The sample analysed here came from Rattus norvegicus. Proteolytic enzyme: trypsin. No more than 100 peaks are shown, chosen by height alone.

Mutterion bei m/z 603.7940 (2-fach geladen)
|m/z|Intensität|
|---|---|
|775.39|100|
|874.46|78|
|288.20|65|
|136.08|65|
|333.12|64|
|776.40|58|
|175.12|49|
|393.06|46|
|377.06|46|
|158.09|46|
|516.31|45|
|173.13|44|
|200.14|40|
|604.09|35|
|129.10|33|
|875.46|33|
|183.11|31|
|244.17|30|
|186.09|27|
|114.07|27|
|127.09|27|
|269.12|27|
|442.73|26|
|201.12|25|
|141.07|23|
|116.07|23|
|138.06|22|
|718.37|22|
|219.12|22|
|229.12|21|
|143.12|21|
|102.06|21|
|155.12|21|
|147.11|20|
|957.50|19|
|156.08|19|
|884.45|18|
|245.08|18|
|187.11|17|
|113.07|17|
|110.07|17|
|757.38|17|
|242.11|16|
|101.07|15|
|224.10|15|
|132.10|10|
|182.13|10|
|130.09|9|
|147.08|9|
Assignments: y1 at 175.12, y2 at 288.20, y4 at 516.31, y6 at 718.37, y7 at 775.39, y8 at 874.46, b2 at 186.09, b3 at 333.12, y7-H2O at 757.38, y9-CH4SO at 957.50, b3-CH4SO at 269.12, a2 at 158.09, imm E at 102.06, y7 isotope at 776.40, y8 isotope at 875.46
Top hit: NAM(+15.99)VGSDVELR (confidence 0.99)
PTMs: oxidation on M3 | Chemical formula: C48H83N15O19S | Error: +2.0 ppm | Share of listed intensity explained: 44% | Observed mass: 1205.573 Da | Termini: one end was not made by the enzyme | Order not shown by the fragments: N1-A2, S6-D7, V8-E9